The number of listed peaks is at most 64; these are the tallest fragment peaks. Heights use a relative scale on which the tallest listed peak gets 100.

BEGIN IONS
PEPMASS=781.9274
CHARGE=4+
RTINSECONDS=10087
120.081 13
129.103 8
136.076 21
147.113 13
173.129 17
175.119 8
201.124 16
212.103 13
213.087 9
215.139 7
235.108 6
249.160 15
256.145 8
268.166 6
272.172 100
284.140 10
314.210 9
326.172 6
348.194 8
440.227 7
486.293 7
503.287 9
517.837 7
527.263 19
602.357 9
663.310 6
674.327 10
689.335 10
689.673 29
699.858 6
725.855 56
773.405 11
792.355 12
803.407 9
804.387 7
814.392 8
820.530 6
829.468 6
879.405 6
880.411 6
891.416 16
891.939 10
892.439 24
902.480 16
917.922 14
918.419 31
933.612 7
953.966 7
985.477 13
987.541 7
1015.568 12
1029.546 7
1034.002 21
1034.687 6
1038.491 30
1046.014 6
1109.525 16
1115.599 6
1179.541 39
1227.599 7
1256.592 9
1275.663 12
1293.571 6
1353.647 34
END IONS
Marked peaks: y(1) +K (147.11), y(4) +DLQ (503.29), y(5) +V (602.36), y(7) +NL (829.47), y(9) +EA (1029.55), y(14) 2+ (699.86), y(20) 2+ (953.97), y(22) 2+ +PS (1046.01), b(8) (820.53), b(9) +I (933.61), b(10) 2+ +T (517.84), y(1)-H2O (129.10), y(12)-NH3 (1227.60)
Best hit: KPVLPALTITPSPAEGPGPGGSAEANLVDLQK
Reliability: good
PTMs: none; Elemental formula: C139H230N36O45; Theoretical neutral mass: 3123.6816 Da; Precursor error: -0.3 ppm; Cleavages seen: 10 of 31; Source protein: Dual specificity mitogen-activated protein kinase kinase 2 (MAP2K2, Q90891); Location: 6-37; Measured neutral mass: 3123.680 Da; Residues the ladder does not order: K1-T8, P11-S12, P13-G18, P19-A23, E24-A25, N26-L27, D29-Q31
Another precursor seems to contribute: GGPPFAFVEFEDPR (2+, m/z 782.87): y(1) (175.12), b(3) (212.10), y(2) (272.17), b(6) (527.26), y(5) (663.31), b(7) (674.33), y(6) (792.36), y(7) (891.42), y(8) (1038.49), y(9) (1109.53), y(10) (1256.59), b(12) (1293.57), y(11) (1353.65)

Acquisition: Sample conditions: organism: Gallus gallus; fraction: high-pH fraction 7. Digestion was done with trypsin. The measurements used Q Exactive as the mass spectrometer and HCD for fragmentation.